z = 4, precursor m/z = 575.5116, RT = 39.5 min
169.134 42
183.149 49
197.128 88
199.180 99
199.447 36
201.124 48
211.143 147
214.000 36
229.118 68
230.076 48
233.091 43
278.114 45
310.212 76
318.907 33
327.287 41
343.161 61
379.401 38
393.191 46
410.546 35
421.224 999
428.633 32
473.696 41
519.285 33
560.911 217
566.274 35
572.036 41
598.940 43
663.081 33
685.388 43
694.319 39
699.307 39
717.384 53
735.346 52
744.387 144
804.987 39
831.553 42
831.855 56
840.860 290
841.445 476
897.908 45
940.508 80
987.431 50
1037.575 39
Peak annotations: 393.19 [y(3)] | 735.35 [y(6)] | 987.43 [y(8)] | 699.31 [y(11) 2+] | 840.86 [y(14) 2+] | 560.91 [y(14) 3+] | 278.11 [b(2)] | 831.86 [y(14)-H2O 2+]
Shortlist:
* YNDIIPADHC(cam)LHDVQDMSR (high, 85%)
Precursor mass error: +0.7 ppm; Matched intensity: 20%; Cleavages seen: 6 of 18; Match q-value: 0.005

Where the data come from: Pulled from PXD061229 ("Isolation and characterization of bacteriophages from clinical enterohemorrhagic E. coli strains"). Sample details: organism: Escherichia phage; strain: phi296; material: CsCl-purified phage particles; shiga toxin gene: absent. The proteins were cleaved with trypsin. For these measurements the instrument was Orbitrap Fusion Lumos and fragmentation was done by HCD.